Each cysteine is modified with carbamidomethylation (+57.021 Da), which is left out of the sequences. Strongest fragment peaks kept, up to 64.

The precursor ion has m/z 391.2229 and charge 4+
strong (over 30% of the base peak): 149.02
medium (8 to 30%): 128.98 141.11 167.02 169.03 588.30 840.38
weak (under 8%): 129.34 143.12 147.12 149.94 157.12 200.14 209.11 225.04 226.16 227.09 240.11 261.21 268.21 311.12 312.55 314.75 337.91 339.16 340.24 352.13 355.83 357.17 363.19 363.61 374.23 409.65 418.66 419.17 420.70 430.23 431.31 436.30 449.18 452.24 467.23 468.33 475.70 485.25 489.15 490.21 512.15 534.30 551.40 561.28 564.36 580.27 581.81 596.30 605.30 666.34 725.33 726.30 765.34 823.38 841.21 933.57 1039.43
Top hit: LAAPAVAKN(deam)HVDINK (0.95)
Modified residues: deamidation on N9
Calculated monoisotopic mass: 1560.8624 Da
Precursor mass error: +0.1 ppm
Bond coverage: 9 of 14
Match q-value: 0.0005
Organism: Trichodesmium erythraeum
Annotated peaks: 128.98 y1-H2O+; 147.12 y1+; 157.12 a2+; 167.02 b2-H2O+; 261.21 y2+; 357.17 y3-NH3+; 363.19 y6++; 374.23 y3+; 420.70 y7++; 489.15 y4+; 588.30 y5+; 605.30 y11++; 725.33 y6+; 840.38 y7+; 841.21 y7+ iso1; 1039.43 y9+

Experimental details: Sample organism: Trichodesmium erythraeum IMS101. Sample details: strain: IMS101. Digested with trypsin. Measurements were performed with Orbitrap Fusion as the instrument. The fragment scans are low resolution (about ±0.5 m/z).